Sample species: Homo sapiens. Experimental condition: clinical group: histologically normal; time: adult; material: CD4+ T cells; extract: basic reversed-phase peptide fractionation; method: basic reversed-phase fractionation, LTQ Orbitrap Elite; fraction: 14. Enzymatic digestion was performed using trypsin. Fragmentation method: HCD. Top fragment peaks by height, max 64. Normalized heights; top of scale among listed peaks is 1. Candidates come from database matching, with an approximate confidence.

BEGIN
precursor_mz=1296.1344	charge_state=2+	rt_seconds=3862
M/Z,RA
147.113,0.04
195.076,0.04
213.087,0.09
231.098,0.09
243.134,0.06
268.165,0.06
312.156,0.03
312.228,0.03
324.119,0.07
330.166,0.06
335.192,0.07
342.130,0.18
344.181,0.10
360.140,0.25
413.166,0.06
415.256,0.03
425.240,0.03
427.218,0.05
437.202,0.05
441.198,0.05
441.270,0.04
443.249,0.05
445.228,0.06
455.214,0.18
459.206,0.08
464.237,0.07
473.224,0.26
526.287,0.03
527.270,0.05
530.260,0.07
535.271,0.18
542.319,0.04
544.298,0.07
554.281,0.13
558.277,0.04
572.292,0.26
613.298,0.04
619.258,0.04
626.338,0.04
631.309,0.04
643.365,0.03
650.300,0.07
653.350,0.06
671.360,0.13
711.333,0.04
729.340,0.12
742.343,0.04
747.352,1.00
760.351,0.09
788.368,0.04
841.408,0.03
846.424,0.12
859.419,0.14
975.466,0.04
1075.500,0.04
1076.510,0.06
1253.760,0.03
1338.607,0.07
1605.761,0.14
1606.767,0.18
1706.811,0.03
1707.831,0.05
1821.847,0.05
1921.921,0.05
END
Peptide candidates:
  ETELVVVDTPGIFDTEVPN[+0.9840]AETSK: 0.99
Calculated mass: 2590.2538 Da
Mass error: +0.2 ppm
Matched intensity: 81%
Backbone bonds with an ion: 18 of 23
Protein's organism: Homo sapiens
Order not shown by the fragments: E1-T2, P10-I12, F13-D14, T22-S23
Ions assigned: 147.113 -> y1; 335.192 -> y3; 464.237 -> y4; 535.271 -> y5; 650.300 -> y6; 747.352 -> y7; 846.424 -> y8; 975.466 -> y9; 1076.510 -> y10; 1338.607 -> y12; 1605.761 -> y15; 1706.811 -> y16; 1821.847 -> y17; 231.098 -> b2; 360.140 -> b3; 473.224 -> b4; 572.292 -> b5; 671.360 -> b6; 729.340 -> y7-H2O; 213.087 -> b2-H2O; 342.130 -> b3-H2O; 455.214 -> b4-H2O; 554.281 -> b5-H2O; 653.350 -> b6-H2O; 445.228 -> a4; 544.298 -> a5; 643.365 -> a6; 243.134 -> int EL; 268.165 -> int PGI; 312.156 -> int VPN[+0.9840]; 312.228 -> int LVV; 330.166 -> int TEV; 344.181 -> int TEL; 413.166 -> int PN[+0.9840]AE; 427.218 -> int TEVP; 441.198 -> int EVPN[+0.9840]; 441.270 -> int ELVV; 443.249 -> int TELV; 530.260 -> int PGIFD; 631.309 -> int PGIFDT; 1606.767 -> y15 isotope